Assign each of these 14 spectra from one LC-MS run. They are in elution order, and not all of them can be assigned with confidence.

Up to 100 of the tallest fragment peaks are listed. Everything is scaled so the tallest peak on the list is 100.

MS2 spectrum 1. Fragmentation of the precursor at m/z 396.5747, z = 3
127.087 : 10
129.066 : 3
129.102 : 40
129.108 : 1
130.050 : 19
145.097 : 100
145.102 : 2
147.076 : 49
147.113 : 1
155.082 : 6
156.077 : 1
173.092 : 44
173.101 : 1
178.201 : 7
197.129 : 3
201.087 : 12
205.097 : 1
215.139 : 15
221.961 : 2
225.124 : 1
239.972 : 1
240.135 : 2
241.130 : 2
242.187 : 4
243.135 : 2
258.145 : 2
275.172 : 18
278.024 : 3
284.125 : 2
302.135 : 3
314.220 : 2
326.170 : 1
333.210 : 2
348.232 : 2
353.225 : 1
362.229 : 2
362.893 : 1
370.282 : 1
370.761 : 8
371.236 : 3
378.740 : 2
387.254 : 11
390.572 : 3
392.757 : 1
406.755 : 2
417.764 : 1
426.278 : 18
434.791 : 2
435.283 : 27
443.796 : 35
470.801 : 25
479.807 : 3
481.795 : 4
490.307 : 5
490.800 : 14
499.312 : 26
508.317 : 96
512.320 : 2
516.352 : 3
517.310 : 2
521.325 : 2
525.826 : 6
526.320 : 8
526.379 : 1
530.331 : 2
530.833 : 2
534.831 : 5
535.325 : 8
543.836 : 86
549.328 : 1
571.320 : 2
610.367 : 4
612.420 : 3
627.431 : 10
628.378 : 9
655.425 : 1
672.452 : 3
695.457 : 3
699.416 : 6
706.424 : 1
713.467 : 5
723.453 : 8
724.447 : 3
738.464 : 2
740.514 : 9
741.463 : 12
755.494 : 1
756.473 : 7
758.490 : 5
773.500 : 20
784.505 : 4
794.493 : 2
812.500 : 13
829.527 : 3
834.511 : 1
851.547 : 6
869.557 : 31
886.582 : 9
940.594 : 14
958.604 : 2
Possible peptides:
- TAEITRKLKQ (99%)
PTMs: none | Bonds covered: 8 of 9 | Neutral mass: 1186.702 Da
Fragment ions: 129.066 y1-H2O+, 130.050 y1-NH3+, 145.097 a2+, 147.076 y1+, 155.082 b2-H2O+, 173.092 b2+, 197.129 IT-H2O internal, 201.087 AE internal, 215.139 IT internal, 225.124 EI-H2O internal, 242.187 KL internal, 243.135 EI internal, 258.145 y2-NH3+, 275.172 y2+, 284.125 b3-H2O+, 302.135 b3+, 362.893 y9+++, 370.282 KLK internal, 378.740 y6-NH3++, 387.254 y6++, 390.572 parent-H2O+++, 434.791 y7-H2O++, 435.283 y7-NH3++, 443.796 y7++, 499.312 y8-H2O++, 508.317 y8++, 512.320 b9-H2O++, 516.352 y4+, 521.325 b9++, 534.831 y9-H2O++, 535.325 y9-NH3++, 543.836 y9++, 655.425 y5-NH3+, 672.452 y5+, 755.494 y6-H2O+, 756.473 y6-NH3+, 773.500 y6+, 869.557 y7-NH3+, 886.582 y7+

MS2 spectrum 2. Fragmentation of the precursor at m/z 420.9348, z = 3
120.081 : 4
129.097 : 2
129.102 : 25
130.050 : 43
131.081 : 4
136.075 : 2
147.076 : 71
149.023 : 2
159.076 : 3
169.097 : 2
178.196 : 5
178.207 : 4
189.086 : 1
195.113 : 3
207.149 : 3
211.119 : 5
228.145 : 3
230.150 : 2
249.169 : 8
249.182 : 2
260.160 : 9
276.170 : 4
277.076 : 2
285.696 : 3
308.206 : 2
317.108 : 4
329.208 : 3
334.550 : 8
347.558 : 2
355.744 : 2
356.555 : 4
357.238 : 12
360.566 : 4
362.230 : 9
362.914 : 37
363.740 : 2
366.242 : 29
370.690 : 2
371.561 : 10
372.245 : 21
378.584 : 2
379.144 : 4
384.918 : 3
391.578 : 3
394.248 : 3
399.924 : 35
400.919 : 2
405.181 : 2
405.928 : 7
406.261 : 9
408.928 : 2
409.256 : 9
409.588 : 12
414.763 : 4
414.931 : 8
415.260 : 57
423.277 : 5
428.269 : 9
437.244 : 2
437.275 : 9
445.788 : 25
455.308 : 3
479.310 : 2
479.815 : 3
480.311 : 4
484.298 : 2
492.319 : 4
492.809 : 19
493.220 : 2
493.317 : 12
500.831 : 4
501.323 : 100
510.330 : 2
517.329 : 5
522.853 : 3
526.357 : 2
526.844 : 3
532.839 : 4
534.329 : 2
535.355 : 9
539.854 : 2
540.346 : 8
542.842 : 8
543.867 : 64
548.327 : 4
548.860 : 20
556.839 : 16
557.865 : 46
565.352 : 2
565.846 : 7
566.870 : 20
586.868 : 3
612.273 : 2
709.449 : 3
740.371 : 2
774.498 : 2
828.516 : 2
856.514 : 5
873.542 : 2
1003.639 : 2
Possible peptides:
- ARLRTKFKIQ (95%)
PTMs: none | Bonds covered: 6 of 9 | Neutral mass: 1259.783 Da
Fragment ions: 120.081 imm. F, 130.050 y1-NH3+, 147.076 y1+, 211.119 b2-NH3+, 228.145 b2+, 230.150 TK internal, 249.169 b4++, 260.160 y2+, 276.170 KF internal, 363.740 b6++, 414.931 parent-H2O+++, 415.260 parent-NH3+++, 428.269 b7-H2O++, 437.275 b7++, 492.319 b8-H2O++, 492.809 b8-NH3++, 501.323 b8++, 517.329 y8++, 548.860 b9-H2O++, 557.865 b9++, 586.868 y9-NH3++, 709.449 b6-NH3+, 856.514 b7-NH3+, 873.542 b7+

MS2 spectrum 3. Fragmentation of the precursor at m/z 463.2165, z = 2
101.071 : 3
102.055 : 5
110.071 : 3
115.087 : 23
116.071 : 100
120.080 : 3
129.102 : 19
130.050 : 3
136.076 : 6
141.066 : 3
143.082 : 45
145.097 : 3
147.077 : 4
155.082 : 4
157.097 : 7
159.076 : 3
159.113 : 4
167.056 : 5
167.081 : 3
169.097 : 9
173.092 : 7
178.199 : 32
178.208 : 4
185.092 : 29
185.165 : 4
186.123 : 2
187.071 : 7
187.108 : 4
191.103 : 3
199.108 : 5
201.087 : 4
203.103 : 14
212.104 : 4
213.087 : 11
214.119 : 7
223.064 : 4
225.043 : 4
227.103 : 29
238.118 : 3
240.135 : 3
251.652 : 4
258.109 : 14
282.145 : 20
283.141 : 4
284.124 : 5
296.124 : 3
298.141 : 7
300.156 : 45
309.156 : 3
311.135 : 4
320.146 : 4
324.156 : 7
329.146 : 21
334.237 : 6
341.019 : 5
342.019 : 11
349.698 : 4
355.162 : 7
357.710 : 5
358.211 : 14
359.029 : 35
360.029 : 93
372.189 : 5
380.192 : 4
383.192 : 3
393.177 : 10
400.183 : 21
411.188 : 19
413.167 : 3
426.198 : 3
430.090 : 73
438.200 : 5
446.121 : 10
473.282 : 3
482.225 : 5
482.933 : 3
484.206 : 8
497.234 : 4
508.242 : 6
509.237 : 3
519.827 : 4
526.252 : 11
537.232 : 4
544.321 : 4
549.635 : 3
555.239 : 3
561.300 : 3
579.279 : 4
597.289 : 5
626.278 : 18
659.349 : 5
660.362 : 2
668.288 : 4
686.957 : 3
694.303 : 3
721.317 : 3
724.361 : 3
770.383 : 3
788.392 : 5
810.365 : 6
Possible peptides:
- AAADAPEPSP (99%)
PTMs: none | Bonds covered: 8 of 9 | Neutral mass: 924.418 Da
Fragment ions: 102.055 imm. E, 115.087 a2+, 116.071 y1+, 143.082 b2+, 185.092 y2-H2O+, 186.123 a3+, 203.103 y2+, 214.119 b3+, 258.109 AAD internal, 282.145 y3-H2O+, 284.124 DAP internal, 298.141 APE internal, 300.156 y3+, 311.135 b4-H2O+, 324.156 PEP internal, 329.146 b4+, 355.162 ADAP internal, 372.189 a5+, 400.183 b5+, 411.188 y4-H2O+, 413.167 DAPE internal, 497.234 b6+, 508.242 y5-H2O+, 526.252 y5+, 579.279 y6-H2O+, 597.289 y6+, 626.278 b7+, 694.303 y7-H2O+, 810.365 b9+

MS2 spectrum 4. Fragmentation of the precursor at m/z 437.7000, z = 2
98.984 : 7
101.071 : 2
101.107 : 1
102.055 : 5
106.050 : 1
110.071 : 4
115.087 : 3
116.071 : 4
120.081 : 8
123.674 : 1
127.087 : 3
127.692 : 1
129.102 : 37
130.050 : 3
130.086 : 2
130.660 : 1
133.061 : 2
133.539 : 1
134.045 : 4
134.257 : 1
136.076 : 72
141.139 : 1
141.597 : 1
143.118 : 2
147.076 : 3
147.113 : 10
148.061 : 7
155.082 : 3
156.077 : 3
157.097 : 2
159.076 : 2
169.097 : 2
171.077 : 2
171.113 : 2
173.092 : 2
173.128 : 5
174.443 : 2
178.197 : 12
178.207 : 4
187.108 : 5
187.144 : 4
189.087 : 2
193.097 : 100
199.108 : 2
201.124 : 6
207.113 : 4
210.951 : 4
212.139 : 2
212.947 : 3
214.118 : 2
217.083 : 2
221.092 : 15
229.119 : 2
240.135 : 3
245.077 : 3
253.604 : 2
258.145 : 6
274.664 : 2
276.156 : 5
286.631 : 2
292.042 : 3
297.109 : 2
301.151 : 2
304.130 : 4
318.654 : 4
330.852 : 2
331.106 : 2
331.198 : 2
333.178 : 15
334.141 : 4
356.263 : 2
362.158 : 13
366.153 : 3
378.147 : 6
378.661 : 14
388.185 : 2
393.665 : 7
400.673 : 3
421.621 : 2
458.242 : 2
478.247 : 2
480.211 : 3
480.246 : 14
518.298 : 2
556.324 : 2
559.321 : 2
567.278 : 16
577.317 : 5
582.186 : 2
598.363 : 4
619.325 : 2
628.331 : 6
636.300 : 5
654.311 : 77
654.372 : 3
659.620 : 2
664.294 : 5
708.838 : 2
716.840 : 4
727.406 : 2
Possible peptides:
- GYSSFGEK (98%)
PTMs: none | Bonds covered: 6 of 7 | Neutral mass: 873.385 Da
Fragment ions: 101.107 imm. K, 102.055 imm. E, 120.081 imm. F, 129.102 y1-H2O+, 130.086 y1-NH3+, 136.076 imm. Y, 147.113 y1+, 193.097 a2+, 221.092 b2+, 258.145 y2-H2O+, 276.156 y2+, 318.654 y6-H2O++, 333.178 y3+, 334.141 FGE internal, 400.673 y7-NH3++, 480.246 y4+, 567.278 y5+, 636.300 y6-H2O+, 654.311 y6+

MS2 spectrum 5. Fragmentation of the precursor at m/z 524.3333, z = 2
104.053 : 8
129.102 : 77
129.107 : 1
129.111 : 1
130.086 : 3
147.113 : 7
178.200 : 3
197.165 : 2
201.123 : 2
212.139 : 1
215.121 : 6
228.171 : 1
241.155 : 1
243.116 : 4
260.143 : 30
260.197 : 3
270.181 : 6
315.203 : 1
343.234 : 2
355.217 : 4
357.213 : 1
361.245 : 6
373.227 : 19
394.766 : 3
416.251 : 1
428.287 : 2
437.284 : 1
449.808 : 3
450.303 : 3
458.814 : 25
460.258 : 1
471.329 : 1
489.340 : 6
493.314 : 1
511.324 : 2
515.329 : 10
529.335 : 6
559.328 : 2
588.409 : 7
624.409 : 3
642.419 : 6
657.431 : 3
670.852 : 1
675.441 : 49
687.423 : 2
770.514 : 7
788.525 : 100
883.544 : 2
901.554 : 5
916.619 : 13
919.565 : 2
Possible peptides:
- MKISVKTLK (99%)
PTMs: none | Bonds covered: 8 of 8 | Neutral mass: 1046.652 Da
Fragment ions: 104.053 imm. M, 129.102 y1-H2O+, 130.086 y1-NH3+, 147.113 y1+, 201.123 IS internal, 228.171 VK internal, 243.116 b2-NH3+, 260.143 b2+, 260.197 y2+, 315.203 SVK internal, 343.234 y3-H2O+, 355.217 b3-H2O+, 361.245 y3+, 373.227 b3+, 394.766 y7++, 416.251 SVKT internal, 428.287 KISV internal, 449.808 y8-H2O++, 450.303 y8-NH3++, 458.814 y8++, 460.258 b4+, 471.329 y4-H2O+, 489.340 y4+, 515.329 parent-H2O++, 559.328 b5+, 588.409 y5+, 657.431 y6-H2O+, 675.441 y6+, 687.423 b6+, 770.514 y7-H2O+, 788.525 y7+, 883.544 b8-H2O+, 901.554 b8+, 916.619 y8+

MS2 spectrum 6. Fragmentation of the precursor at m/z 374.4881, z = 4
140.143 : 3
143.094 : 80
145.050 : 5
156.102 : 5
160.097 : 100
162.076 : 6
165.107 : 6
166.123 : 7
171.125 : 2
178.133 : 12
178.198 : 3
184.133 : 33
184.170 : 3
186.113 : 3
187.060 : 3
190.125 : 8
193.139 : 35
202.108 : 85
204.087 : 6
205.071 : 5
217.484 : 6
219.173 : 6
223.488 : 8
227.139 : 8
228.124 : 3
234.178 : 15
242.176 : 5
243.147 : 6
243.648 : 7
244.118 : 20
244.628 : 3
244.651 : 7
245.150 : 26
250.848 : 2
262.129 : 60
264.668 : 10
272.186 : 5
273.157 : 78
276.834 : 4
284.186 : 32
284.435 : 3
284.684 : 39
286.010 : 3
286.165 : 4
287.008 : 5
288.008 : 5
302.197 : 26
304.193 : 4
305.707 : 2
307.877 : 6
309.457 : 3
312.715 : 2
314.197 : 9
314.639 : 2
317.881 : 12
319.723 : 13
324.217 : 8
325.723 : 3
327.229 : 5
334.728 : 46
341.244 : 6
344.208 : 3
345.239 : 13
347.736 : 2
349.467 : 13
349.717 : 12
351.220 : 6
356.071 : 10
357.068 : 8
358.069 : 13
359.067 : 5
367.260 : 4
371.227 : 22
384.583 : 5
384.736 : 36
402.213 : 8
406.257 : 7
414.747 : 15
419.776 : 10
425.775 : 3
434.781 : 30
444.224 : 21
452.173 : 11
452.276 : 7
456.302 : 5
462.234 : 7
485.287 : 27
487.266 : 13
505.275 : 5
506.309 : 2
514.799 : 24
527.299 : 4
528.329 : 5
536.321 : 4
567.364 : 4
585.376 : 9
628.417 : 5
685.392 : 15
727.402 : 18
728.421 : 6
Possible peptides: no reliable match
Neutral mass: 1493.923 Da

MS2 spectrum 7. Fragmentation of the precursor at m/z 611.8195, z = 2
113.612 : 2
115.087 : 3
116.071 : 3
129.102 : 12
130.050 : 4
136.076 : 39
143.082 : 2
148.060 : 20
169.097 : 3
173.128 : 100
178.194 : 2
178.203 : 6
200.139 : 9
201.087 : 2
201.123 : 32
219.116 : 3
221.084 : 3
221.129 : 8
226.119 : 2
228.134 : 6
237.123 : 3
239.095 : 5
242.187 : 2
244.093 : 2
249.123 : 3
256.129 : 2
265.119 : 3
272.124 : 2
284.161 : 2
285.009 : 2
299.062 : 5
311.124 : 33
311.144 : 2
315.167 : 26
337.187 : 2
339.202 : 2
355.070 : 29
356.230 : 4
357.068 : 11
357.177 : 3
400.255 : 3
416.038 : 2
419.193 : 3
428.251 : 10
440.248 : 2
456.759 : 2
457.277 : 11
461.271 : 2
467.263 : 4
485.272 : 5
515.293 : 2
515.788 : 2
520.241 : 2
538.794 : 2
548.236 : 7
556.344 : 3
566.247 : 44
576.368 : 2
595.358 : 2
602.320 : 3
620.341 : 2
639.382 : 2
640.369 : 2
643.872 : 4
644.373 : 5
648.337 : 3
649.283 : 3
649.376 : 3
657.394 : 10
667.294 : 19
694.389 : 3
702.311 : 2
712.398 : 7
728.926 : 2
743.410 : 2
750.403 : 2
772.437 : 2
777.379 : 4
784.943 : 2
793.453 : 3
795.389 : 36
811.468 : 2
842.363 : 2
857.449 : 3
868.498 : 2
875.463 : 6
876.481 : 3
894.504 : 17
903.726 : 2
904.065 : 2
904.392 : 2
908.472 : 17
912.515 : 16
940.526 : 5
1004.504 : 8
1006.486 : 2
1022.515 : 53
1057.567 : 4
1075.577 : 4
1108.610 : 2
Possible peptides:
- SINLKTPGTYE (99%)
PTMs: none | Bonds covered: 8 of 10 | Neutral mass: 1221.624 Da
Fragment ions: 130.050 y1-H2O+, 136.076 imm. Y, 148.060 y1+, 173.128 a2+, 200.139 IN-CO internal, 201.123 b2+, 228.134 IN internal, 237.123 TY-CO internal, 242.187 LK internal, 256.129 TPG internal, 265.119 TY internal, 311.124 y2+, 315.167 b3+, 356.230 NLK internal, 357.177 TPGT internal, 400.255 a4+, 419.193 PGTY internal, 428.251 b4+, 456.759 b9++, 457.277 NLKT internal, 548.236 y5-H2O+, 556.344 b5+, 566.247 y5+, 639.382 b6-H2O+, 640.369 b6-NH3+, 649.283 y6-H2O+, 657.394 b6+, 667.294 y6+, 777.379 y7-H2O+, 793.453 b8-H2O+, 795.389 y7+, 811.468 b8+, 894.504 b9-H2O+, 908.472 y8+, 912.515 b9+, 1004.504 y9-H2O+, 1022.515 y9+, 1057.567 b10-H2O+, 1075.577 b10+

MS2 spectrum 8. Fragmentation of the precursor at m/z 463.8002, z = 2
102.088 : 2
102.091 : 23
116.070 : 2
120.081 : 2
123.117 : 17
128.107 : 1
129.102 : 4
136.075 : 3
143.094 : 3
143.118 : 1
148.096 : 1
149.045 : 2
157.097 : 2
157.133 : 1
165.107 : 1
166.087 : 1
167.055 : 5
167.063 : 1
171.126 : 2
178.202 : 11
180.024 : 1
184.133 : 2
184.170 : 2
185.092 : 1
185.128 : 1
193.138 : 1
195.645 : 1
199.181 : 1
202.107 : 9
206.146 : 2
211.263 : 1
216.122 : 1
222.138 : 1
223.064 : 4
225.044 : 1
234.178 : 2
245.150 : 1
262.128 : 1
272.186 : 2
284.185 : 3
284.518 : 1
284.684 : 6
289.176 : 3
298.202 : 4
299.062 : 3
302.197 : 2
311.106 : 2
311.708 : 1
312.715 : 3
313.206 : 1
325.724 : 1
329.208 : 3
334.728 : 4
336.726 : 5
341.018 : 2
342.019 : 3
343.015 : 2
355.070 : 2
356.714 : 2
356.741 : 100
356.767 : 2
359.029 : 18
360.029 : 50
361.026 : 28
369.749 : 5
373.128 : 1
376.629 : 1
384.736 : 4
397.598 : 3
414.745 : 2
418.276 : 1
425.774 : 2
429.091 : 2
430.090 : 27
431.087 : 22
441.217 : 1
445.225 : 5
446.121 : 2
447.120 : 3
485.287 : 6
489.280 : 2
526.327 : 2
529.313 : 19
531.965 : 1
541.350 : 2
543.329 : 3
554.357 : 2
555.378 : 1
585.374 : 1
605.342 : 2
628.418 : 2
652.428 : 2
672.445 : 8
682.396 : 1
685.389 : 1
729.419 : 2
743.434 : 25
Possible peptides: no confident match
Neutral mass: 925.586 Da

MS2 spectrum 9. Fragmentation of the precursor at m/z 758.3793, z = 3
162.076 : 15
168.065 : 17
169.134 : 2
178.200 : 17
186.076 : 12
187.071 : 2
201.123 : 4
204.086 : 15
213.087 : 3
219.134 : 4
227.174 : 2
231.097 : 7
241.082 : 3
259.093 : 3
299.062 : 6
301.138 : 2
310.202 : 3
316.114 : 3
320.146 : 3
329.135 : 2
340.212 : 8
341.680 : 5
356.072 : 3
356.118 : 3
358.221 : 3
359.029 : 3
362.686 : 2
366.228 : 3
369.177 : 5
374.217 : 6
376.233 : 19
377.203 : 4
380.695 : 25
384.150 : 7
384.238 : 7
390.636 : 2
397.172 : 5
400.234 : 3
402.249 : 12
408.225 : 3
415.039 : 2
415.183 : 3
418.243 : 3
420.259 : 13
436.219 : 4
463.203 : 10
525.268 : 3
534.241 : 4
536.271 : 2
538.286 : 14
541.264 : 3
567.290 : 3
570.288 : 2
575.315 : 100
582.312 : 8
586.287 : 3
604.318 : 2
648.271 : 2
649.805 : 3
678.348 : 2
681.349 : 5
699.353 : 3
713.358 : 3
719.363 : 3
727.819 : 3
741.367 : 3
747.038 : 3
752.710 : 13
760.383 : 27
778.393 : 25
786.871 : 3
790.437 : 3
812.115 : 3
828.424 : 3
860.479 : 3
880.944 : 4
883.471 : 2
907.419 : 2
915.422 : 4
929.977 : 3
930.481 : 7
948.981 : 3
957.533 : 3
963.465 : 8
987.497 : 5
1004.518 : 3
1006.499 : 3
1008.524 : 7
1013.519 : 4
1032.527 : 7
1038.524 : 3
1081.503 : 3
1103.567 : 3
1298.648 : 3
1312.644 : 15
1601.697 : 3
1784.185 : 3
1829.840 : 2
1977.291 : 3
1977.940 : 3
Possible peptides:
- EEGVVDKVENAAGDAANKVKET (90%)
PTMs: none | Bonds covered: 8 of 21 | Neutral mass: 2272.116 Da
Fragment ions: 231.097 a2+, 241.082 b2-H2O+, 259.093 b2+, 316.114 b3+, 377.203 y3+, 397.172 b4-H2O+, 415.183 b4+, 541.264 b10-H2O++, 649.805 b13++, 752.710 parent-NH3+++, 860.479 y8+, 929.977 y18++, 948.981 b19++, 1004.518 b20-NH3++, 1032.527 y10+, 1081.503 b10-H2O+, 1103.567 y11+

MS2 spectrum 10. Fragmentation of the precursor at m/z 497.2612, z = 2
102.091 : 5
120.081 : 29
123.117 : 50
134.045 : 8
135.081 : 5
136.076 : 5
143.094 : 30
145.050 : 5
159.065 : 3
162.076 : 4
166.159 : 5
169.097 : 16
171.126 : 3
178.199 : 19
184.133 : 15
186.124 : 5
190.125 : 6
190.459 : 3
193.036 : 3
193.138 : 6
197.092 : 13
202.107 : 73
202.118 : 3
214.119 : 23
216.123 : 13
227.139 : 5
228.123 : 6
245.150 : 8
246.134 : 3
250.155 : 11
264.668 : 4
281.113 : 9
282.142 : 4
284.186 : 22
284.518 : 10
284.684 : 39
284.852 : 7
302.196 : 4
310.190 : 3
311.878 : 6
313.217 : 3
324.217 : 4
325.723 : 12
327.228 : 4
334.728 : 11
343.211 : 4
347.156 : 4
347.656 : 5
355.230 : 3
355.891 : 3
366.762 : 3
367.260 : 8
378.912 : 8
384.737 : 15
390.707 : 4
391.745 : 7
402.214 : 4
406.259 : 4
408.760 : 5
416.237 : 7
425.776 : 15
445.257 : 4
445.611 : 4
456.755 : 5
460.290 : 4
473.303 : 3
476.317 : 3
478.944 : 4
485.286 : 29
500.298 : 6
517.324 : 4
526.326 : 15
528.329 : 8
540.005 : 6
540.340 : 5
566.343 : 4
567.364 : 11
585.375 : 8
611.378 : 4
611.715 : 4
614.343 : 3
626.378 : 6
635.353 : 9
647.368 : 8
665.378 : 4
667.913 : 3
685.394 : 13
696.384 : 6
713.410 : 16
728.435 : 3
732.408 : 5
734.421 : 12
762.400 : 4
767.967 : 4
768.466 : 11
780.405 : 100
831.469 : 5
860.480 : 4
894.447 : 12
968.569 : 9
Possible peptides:
- VNPRVFFD (75%)
Neutral mass: 992.508 Da
Fragment ions: 120.081 imm. F, 134.045 y1+, 186.124 a2+, 197.092 b2-NH3+, 214.119 b2+, 281.113 y2+, 390.707 y6++, 500.298 PRVF internal, 566.343 b5+, 647.368 PRVFF internal, 696.384 b6-NH3+, 713.410 b6+, 762.400 y6-H2O+, 780.405 y6+, 860.480 b7+, 894.447 y7+

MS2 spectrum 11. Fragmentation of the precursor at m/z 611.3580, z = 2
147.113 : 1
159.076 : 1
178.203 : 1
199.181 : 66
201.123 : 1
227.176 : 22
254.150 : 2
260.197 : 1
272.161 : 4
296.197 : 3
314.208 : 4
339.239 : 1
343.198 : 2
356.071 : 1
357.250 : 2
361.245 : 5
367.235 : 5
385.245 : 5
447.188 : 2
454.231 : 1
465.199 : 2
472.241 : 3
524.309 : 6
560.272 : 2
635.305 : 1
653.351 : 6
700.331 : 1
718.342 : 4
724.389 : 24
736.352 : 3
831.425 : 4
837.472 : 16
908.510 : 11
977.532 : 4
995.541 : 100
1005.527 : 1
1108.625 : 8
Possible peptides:
- IISAIAEYTIK (99%)
PTMs: none | Bonds covered: 10 of 10 | Neutral mass: 1220.701 Da
Fragment ions: 147.113 y1+, 159.076 SA internal, 199.181 a2+, 201.123 IS internal, 227.176 b2+, 254.150 ISA-H2O internal, 260.197 y2+, 272.161 ISA internal, 296.197 b3-H2O+, 314.208 b3+, 343.198 SAIA internal, 357.250 a4+, 361.245 y3+, 367.235 b4-H2O+, 385.245 b4+, 465.199 AEYT internal, 524.309 y4+, 653.351 y5+, 724.389 y6+, 837.472 y7+, 908.510 y8+, 977.532 y9-H2O+, 995.541 y9+, 1108.625 y10+

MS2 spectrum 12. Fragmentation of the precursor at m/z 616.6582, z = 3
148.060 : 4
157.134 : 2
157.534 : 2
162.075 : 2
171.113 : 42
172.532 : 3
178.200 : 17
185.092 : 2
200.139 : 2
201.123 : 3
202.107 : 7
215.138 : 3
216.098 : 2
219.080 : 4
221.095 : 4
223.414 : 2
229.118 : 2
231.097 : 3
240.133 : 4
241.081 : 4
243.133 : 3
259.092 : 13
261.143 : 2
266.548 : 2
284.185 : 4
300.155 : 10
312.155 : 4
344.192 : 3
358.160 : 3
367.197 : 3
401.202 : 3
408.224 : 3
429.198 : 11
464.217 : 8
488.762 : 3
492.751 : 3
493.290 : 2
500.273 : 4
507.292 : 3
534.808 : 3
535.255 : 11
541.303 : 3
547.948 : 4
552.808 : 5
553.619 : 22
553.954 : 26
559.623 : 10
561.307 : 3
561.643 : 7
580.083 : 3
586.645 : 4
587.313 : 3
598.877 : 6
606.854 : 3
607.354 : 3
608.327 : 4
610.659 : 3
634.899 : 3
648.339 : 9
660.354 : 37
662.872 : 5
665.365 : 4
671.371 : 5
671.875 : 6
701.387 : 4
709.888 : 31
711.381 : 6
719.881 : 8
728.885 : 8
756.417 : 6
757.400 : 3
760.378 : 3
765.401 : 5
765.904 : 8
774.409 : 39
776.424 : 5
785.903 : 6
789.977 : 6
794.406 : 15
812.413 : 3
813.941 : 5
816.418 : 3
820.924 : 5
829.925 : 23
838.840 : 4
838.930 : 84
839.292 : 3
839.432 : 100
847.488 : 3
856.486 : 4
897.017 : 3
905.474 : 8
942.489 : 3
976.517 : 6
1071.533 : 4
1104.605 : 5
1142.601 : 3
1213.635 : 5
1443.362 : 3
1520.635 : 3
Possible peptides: none found
Neutral mass: 1846.953 Da
A peptide near this m/z would explain some peaks: GIEEVSQKAEKLAKDMA (3+, m/z 616.32): 171.113 b2+, 221.095 y2+, 300.155 b3+, 429.198 b4+, 464.217 y4+, 535.255 y5+, 648.339 y6+, 905.474 y8+, 942.489 b9+, 976.517 y9+, 1071.533 b10+, 1104.605 y10+

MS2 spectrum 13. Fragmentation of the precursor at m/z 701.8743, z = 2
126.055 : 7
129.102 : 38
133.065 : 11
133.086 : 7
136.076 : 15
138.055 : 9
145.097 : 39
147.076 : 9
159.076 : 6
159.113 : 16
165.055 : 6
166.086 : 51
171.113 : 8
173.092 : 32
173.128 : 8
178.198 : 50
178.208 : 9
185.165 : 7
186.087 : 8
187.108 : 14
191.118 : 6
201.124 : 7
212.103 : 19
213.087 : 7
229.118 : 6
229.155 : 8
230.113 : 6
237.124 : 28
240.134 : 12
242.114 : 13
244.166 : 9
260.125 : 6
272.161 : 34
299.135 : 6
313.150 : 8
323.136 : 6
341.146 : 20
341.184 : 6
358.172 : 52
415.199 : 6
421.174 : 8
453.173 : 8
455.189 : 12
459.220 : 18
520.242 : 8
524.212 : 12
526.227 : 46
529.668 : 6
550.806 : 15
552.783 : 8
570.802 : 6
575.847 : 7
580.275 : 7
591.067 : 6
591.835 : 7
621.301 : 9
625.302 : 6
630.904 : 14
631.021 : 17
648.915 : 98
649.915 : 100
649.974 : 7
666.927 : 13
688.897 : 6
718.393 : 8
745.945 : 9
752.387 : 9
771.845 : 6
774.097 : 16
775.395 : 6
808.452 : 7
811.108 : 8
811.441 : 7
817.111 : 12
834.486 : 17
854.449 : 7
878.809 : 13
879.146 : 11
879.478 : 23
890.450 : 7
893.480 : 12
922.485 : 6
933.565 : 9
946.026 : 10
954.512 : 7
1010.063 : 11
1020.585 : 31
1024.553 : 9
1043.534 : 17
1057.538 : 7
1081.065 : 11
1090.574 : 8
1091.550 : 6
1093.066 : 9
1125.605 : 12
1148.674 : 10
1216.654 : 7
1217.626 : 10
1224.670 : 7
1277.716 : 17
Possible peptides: not identified
Neutral mass: 1401.734 Da

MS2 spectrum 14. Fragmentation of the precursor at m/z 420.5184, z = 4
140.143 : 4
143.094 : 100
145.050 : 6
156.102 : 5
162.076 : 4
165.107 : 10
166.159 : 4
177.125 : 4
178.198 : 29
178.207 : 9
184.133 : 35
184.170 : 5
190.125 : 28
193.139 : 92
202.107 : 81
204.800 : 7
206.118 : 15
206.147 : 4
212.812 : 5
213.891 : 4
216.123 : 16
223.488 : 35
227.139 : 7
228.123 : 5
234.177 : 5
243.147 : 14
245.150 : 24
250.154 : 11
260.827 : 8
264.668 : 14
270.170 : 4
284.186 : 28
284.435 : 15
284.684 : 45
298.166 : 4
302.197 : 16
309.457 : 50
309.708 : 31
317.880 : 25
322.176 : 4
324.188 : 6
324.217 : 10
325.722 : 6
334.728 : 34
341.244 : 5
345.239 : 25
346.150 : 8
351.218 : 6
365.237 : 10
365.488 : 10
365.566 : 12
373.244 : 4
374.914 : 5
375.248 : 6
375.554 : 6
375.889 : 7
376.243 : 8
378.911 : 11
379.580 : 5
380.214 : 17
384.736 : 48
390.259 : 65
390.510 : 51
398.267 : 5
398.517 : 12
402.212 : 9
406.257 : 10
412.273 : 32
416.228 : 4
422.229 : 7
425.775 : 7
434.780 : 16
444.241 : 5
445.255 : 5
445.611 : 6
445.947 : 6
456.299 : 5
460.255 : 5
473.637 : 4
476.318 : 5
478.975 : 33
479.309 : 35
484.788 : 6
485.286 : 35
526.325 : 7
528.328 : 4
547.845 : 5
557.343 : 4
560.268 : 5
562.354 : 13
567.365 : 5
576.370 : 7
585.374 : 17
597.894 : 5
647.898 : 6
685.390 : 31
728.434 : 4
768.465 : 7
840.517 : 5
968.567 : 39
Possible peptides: none found
Neutral mass: 1678.044 Da

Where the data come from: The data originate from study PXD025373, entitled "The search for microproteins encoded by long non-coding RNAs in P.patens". Sample source (organism): Physcomitrium patens. Endogenous peptide extraction as described previously; LC-MS/MS on a Q Exactive HF. Recorded for this sample: material: gametophore; extract: endogenous peptides. Was there a digestion step? No, the peptides were measured without protease treatment. Fragment spectra were generated by HCD and measured on Q Exactive HF.